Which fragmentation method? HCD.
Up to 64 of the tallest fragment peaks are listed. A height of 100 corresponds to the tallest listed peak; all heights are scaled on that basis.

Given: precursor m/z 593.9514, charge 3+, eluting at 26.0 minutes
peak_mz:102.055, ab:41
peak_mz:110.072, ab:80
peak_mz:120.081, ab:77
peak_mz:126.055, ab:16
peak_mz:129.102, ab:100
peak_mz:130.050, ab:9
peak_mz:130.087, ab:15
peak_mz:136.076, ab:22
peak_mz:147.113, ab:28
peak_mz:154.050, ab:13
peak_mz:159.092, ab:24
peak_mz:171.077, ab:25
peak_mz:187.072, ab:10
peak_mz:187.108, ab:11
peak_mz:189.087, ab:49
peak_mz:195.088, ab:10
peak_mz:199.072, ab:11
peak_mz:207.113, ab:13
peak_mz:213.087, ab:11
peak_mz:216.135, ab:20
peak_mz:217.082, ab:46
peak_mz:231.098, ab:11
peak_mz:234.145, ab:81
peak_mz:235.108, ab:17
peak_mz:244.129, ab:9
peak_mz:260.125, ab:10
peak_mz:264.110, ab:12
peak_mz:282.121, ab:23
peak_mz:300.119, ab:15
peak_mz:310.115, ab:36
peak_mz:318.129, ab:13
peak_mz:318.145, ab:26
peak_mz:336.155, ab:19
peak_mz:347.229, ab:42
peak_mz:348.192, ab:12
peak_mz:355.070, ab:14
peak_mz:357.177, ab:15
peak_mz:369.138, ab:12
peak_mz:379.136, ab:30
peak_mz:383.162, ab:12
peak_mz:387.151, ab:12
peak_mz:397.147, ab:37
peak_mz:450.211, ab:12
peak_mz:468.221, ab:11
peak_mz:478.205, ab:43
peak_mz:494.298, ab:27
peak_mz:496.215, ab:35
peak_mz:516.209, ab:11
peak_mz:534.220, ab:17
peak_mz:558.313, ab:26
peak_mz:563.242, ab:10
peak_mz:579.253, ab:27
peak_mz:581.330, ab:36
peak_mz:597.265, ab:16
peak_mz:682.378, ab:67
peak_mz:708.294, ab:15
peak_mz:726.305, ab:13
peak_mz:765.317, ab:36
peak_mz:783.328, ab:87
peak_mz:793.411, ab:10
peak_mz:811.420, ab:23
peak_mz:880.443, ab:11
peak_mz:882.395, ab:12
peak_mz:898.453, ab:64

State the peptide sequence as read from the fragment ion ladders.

The neutral mass is 1778.832 Da for the 3+ precursor at m/z 593.9514.

y ladder as read from the C-terminus, with water plus a proton (19.018) as the base:
y1 147.113: +128.095 = K
y2 234.145: +87.032 = S
y3 347.229: +113.084 = L/I
y4 494.298: +147.069 = F
y5 581.330: +87.032 = S
y6 682.378: +101.048 = T
y7 811.420: +129.042 = E
y8 898.453: +87.033 = S
The gap from the last y ion to the whole peptide (MH+) is 881.39, which corresponds to an unassigned stretch

b series, reading in from the N-terminus, initial value a proton (1.007):
b ion 310.115: +309.108 = an unassigned stretch
b ion 397.147: +87.032 = S
b ion 496.215: +99.068 = V
b ion 597.265: +101.050 = T
b ion 726.305: +129.040 = E
b ion 783.328: +57.023 = G
b ion 882.395: +99.067 = V

Together the steps give [gap 309.108]SVTEGVSETSFLSK, with each open stretch written as its mass. Leu and Ile weigh the same, so both are written L.

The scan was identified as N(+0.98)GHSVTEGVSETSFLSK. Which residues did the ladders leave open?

N(+0.98)GH weighs 309.107, for the gap of 309.108.
Its calculated mass is 1778.832 Da, and the precursor gives 1778.832.

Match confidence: secure
Annotated peaks: 147.113 y1, 234.145 y2, 347.229 y3, 494.298 y4, 581.330 y5, 682.378 y6, 811.420 y7, 898.453 y8, 310.115 b3, 397.147 b4, 496.215 b5, 597.265 b6, 726.305 b7, 783.328 b8, 882.395 b9, 129.102 y1-H2O, 130.087 y1-NH3, 216.135 y2-H2O, 793.411 y7-H2O, 880.443 y8-H2O, 379.136 b4-H2O, 478.205 b5-H2O, 579.253 b6-H2O, 708.294 b7-H2O, 765.317 b8-H2O, 383.162 b8-H2O^2, 282.121 a3, 468.221 a5, 171.077 TS-H2O internal, 187.072 EG internal, 187.108 SV internal, 189.087 TS internal, 195.088 GH internal, 199.072 SE-H2O internal, 207.113 SF-CO internal, 213.087 TE-H2O internal, 217.082 SE internal, 231.098 TE internal, 235.108 SF internal, 244.129 GVS internal, 300.119 SET-H2O internal, 318.129 SET internal, 318.145 TSF-H2O internal, 336.155 TSF internal, 348.192 SFL internal, 102.055 immonium E, 110.072 immonium H, 120.081 immonium F